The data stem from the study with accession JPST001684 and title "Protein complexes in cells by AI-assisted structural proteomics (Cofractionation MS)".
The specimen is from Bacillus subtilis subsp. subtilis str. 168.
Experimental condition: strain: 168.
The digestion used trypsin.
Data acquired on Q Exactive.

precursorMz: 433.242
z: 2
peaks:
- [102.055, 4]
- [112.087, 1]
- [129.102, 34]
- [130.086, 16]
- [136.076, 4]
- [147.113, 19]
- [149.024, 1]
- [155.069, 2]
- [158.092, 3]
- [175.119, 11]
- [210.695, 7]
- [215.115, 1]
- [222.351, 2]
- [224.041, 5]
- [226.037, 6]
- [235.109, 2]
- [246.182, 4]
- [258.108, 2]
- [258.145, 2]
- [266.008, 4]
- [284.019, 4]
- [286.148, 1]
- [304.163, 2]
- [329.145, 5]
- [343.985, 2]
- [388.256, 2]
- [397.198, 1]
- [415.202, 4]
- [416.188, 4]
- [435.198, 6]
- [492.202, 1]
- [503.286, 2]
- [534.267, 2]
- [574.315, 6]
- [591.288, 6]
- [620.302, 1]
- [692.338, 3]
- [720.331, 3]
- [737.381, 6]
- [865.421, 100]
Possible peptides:
  KYADAAVK (99%)
Mods: none
Molecular formula: C39H64N10O12
Explained intensity: 34%
Bonds covered: 6 of 7
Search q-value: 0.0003
Protein: Uncharacterized protein YccF (yccF, O34478)
Residues: 203-210
Species: Bacillus subtilis
Labelled peaks:
mz,ion
129.102,y1-H2O+
130.086,y1-NH3+
136.076,Y immonium
147.113,y1+
246.182,y2+
258.108,internal-ADA
329.145,internal-ADAA
388.256,y4+
503.286,y5+
574.315,y6+
620.302,b6+
737.381,y7+